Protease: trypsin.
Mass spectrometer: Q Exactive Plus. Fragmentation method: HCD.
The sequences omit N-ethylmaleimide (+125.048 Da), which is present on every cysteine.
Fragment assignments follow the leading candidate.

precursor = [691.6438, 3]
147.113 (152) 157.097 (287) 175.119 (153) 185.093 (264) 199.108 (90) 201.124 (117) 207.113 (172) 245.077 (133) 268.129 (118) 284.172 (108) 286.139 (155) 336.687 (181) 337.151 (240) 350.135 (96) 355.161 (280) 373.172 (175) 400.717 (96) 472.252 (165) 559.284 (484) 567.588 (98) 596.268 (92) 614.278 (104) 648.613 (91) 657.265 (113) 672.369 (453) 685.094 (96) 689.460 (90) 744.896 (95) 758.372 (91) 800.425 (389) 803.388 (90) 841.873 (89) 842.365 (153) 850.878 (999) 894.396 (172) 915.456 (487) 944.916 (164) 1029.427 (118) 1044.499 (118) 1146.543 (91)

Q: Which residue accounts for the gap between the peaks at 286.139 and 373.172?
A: The distance between the peaks is 87.033, which fits the residue mass of serine (S), 87.032.

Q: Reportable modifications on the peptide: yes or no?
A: No.

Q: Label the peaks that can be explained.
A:
147.113 y1
157.097 a2
185.093 b2
199.108 int. PT
201.124 int. LS
245.077 int. DE
268.129 b3-H2O
284.172 y2
286.139 b3
336.687 y6^2+
355.161 b4-H2O
373.172 b4
400.717 y8^2+
472.252 y4
559.284 y5
596.268 b7-H2O
614.278 b7
657.265 int. PGSWND
672.369 y6
800.425 y8
841.873 y16-H2O^2+
842.365 y16-NH3^2+
850.878 y16^2+
894.396 y17^2+
915.456 y9
944.916 y18^2+
1029.427 b10
1044.499 y10

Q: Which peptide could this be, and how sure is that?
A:
1. SPTSPGSWNDEDGALSSTHK [near certain, 99%]

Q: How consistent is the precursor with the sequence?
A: The calculated value is m/z 691.6434, and the resulting error is +0.6 ppm.

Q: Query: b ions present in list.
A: b2, b3, b4, b7 and b10.